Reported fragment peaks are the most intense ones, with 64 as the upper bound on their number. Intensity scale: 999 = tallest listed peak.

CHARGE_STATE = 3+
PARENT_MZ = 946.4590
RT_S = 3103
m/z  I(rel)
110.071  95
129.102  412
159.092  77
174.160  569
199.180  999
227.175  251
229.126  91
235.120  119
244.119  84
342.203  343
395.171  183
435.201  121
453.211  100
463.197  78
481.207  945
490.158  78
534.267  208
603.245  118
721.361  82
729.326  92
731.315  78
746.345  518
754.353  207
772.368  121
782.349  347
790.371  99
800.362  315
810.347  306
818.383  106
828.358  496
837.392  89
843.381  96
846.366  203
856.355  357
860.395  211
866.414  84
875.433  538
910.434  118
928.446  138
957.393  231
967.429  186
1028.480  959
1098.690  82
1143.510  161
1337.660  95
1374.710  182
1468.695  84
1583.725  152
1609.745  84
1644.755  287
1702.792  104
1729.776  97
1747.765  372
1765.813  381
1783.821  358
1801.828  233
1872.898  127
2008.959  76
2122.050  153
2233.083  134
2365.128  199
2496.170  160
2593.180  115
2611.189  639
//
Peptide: LIDMDQIQVHPTGFVDPANPDSNWK
Assignment confidence: 90%
Competing matches: none in contention
Mass error: +2.2 ppm | Intensity explained: 41% | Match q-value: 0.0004
Identified fragments: 534.267 y4, 746.345 y6, 860.395 y7, 1028.480 y9, 1143.510 y10, 1644.755 y15, 2008.959 y18, 2122.050 y19, 2365.128 y21, 2496.170 y22, 2611.189 y23, 227.175 b2, 342.203 b3, 129.102 y1-H2O, 729.326 y6-NH3, 2233.083 y20-NH3, 2593.180 y23-H2O, 199.180 a2, 490.158 DMDQ internal, 110.071 immonium H, 159.092 immonium W

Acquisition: Peptides were produced with trypsin as the protease.